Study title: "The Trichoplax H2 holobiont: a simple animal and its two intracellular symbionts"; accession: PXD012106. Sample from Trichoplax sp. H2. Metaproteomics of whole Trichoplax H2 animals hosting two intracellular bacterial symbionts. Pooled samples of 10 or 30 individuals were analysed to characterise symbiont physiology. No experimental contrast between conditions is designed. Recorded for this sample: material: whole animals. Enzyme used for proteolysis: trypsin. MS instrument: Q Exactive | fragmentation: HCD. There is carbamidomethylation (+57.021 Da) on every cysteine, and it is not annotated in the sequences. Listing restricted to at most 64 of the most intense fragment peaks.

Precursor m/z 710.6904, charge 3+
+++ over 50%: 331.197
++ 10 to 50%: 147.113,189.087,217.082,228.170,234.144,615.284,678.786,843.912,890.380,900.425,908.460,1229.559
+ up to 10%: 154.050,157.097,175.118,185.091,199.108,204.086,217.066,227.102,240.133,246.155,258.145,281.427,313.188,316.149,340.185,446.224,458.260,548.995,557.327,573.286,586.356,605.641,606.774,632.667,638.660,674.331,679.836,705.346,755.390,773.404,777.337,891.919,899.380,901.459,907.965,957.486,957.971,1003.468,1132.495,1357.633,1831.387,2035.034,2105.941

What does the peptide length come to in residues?
Length: 19 residues.

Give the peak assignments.
y1+ 147.113
y3-H2O++ 157.097
internal-PS 185.091
a2+ 189.087
internal-PE-CO 199.108
b2+ 217.082
internal-PE 227.102
internal-VK 228.170
y2+ 234.144
internal-KE-H2O 240.133
internal-KE 258.145
y3-H2O+ 313.188
b3+ 316.149
y3+ 331.197
internal-PEL 340.185
y4+ 446.224
internal-VKET 458.260
b5+ 573.286
y16+++ 605.641
y11-NH3++ 606.774
y11++ 615.284
y17+++ 638.660
b6+ 674.331
b7-H2O+ 755.390
b7+ 773.404
y15++ 843.912
y8+ 890.380
b16-NH3++ 891.919
b16++ 900.425
y16++ 907.965
y17++ 957.486
y9+ 1003.468
y10+ 1132.495
y11+ 1229.559
y12+ 1357.633

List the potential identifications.
1. SEVKETVKPELNSNEDPSK | 0.99